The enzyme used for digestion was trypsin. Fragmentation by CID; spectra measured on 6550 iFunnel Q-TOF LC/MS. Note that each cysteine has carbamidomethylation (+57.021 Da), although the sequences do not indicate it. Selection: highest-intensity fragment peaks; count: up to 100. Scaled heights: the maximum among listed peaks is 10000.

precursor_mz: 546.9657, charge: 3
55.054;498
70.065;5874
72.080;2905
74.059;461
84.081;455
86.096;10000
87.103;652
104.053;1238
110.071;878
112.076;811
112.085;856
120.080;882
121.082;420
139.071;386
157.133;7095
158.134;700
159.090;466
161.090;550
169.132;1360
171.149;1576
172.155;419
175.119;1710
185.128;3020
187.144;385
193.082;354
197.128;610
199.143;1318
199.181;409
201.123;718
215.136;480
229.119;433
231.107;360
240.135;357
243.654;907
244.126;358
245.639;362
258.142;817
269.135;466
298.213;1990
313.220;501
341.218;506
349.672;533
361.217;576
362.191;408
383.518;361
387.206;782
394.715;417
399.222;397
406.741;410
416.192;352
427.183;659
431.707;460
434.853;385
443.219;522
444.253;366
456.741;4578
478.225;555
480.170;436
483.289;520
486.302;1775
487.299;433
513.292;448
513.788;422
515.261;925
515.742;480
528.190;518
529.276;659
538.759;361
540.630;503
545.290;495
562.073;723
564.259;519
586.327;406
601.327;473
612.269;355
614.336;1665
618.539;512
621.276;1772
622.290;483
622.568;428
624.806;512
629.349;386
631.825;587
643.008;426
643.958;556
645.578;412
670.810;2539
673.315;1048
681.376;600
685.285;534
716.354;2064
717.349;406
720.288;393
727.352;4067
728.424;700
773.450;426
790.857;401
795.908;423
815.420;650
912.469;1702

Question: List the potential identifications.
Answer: VVGMVGALPVDDPTLR
Match probability: 99%
Runners-up: nothing close

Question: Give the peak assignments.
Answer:
- 175.119: y1
- 486.302: y4
- 243.654: y4(2+)
- 601.327: y5
- 716.354: y6
- 815.420: y7
- 912.469: y8
- 456.741: y8(2+)
- 199.143: b2
- 387.206: b4
- 614.336: b7
- 349.672: y6-18(2+)
- 171.149: a2
- 157.133: internal AL-28
- 169.132: internal PV-28
- 185.128: internal AL
- 187.144: internal TL-28
- 197.128: internal PV
- 215.136: internal TL
- 341.218: internal VGAL
- 427.183: internal PVDD
- 70.065: imm. P
- 72.080: imm. V
- 74.059: imm. T
- 86.096: imm. L/I
- 104.053: imm. M
- 112.085: imm. R-17
- 172.155: a2 M+1

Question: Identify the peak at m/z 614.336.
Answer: m/z 614.336 is due to b7, that is, the first 7 residues (VVGMVGA), charge 1+.

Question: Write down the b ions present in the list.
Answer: b2, b4 and b7.